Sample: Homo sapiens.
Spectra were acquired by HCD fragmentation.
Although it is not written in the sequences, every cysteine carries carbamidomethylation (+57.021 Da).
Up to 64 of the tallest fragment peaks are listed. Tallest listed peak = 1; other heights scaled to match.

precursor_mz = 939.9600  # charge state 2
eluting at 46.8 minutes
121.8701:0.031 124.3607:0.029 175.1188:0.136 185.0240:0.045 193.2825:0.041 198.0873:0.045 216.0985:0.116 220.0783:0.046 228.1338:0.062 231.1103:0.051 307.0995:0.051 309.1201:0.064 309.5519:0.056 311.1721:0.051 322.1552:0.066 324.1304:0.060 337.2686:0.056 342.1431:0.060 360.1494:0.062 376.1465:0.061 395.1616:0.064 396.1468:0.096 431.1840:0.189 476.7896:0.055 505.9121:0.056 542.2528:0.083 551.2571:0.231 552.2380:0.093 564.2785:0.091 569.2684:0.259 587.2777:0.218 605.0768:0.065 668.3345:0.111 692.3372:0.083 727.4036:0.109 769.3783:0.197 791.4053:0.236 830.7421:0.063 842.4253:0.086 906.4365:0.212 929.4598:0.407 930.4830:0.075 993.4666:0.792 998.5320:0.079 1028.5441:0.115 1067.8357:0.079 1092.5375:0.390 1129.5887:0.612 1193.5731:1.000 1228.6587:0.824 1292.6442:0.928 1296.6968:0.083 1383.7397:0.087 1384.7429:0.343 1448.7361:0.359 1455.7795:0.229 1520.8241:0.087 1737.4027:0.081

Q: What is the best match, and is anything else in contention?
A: GSSQAGVVTVSDVQELM[Oxidation]R (high)

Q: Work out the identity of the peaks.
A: y1 at 175.1188, internal SQ-H2O at 198.0873, internal SQ at 216.0985, internal VQ at 228.1338, y2 at 322.1552, b4-H2O at 342.1431, b4 at 360.1494, b5 at 431.1840, y4 at 564.2785, b7-H2O at 569.2684, b7 at 587.2777, b8-H2O at 668.3345, y5 at 692.3372, y6-CH4SO at 727.4036, b9-H2O at 769.3783, y6 at 791.4053, y7 at 906.4365, y8-CH4SO at 929.4598, y8 at 993.4666, y9 at 1092.5375, y10 at 1193.5731, y11 at 1292.6442, y13-CH4SO at 1384.7429, y13 at 1448.7361, y14-CH4SO at 1455.7795